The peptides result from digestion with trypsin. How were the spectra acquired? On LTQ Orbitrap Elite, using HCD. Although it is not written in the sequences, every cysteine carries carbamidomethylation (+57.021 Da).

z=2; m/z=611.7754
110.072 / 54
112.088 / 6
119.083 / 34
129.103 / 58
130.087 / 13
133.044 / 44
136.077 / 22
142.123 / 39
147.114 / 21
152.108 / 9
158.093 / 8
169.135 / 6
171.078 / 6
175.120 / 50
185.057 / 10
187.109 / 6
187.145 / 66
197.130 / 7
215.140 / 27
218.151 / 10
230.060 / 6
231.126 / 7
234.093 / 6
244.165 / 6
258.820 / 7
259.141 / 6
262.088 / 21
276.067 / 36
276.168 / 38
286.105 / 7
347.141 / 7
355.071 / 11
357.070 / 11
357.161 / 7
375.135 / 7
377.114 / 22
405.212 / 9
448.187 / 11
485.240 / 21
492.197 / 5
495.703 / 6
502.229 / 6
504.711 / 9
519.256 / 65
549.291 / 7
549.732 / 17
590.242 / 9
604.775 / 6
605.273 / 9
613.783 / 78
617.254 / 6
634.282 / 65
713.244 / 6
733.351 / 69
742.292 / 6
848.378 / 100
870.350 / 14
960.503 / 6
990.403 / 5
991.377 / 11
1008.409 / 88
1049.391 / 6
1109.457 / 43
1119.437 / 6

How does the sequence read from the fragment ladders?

Charge 2+ and m/z 611.7754 put the neutral mass of the precursor at 1221.536 Da.

y series from the C-terminal end, starting value H2O + H+ (19.018):
y1 175.120: +156.102 = R
y2 276.168: +101.048 = T
y3 405.212: +129.044 = E
y4 519.256: +114.044 = N
y5 634.282: +115.026 = D
y6 733.351: +99.069 = V
y7 848.378: +115.027 = D
y8 1008.409: +160.031 = C(+57.02)
y9 1109.457: +101.048 = T
Interval from the last y ion to the full peptide (MH+): 113.09 = L/I

The sequence assigned to this spectrum is ITCDVDNETR, and its computed mass is 1221.530 Da. Caveat: nothing in these steps tells L from I.

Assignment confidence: firm, 99%
Identified fragments: 848.378 y7; 1008.409 y8; 733.351 y6; 187.145 a2; 519.256 y4; 634.282 y5; 175.120 y1; 133.044 imm C(cam); 1109.457 y9; 276.168 y2; 276.067 int(CD); 215.140 b2; 377.114 int(TCD); 262.088 int(TC); 991.377 y8-NH3; 504.711 y8 2+; 405.212 y3; 158.093 y1-NH3; 375.135 int(CDV); 197.130 b2-H2O; 357.161 b3-H2O; 617.254 y5-NH3; 259.141 y2-NH3; 112.088 imm R-NH3; 495.703 y8-H2O 2+; 234.093 int(TC-CO); 502.229 y4-NH3; 990.403 y8-H2O